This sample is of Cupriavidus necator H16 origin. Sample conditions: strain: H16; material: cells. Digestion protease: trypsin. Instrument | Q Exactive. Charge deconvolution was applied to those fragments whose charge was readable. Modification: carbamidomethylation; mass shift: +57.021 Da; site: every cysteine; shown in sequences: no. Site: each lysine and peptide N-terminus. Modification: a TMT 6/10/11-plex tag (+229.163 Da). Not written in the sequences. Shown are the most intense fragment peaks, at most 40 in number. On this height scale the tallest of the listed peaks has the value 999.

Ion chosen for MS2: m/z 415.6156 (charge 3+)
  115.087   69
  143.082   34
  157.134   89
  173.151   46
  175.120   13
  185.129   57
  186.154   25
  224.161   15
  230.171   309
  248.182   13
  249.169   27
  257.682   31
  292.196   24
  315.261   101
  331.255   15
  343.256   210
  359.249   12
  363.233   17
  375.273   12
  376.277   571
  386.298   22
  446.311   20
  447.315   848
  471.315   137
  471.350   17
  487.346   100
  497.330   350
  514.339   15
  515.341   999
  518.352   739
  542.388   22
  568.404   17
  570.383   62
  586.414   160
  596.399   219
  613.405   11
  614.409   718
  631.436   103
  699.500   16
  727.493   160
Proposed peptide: IATVLAAK
Estimated confidence: firm
Mods: only the fixed ones
Theoretical neutral mass: 1243.8270 Da
Precursor error: -1.6 ppm
Bonds covered: 6 of 7
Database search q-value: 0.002
From protein: Elongation factor Tu (tuf1, Q0K5Z9)
Location: 32-39
Observed mass: 1243.825 Da
Cleavage: one end was not made by the enzyme
Residues the ladder does not order: A2-T3
Labelled peaks:
  115.087   69 internal AA-CO
  143.082   34 internal AA
  157.134   89 internal LA-CO
  173.151   46 ?
  175.120   13 ?
  185.129   57 internal LA
  186.154   25 ?
  224.161   15 y2(2+)
  230.171   309 intact tag
  248.182   13 ?
  249.169   27 ?
  257.682   31 ?
  292.196   24 ?
  315.261   101 a1
  331.255   15 ?
  343.256   210 b1
  359.249   12 y1-NH3
  363.233   17 ?
  375.273   12 ?
  376.277   571 y1
  386.298   22 a2
  446.311   20 ?
  447.315   848 y2
  471.315   137 ?
  471.350   17 ?
  487.346   100 a3
  497.330   350 b3-H2O
  514.339   15 ?
  515.341   999 b3
  518.352   739 y3
  542.388   22 ?
  568.404   17 ?
  570.383   62 ?
  586.414   160 a4
  596.399   219 b4-H2O
  613.405   11 ?
  614.409   718 b4
  631.436   103 y4
  699.500   16 a5
  727.493   160 b5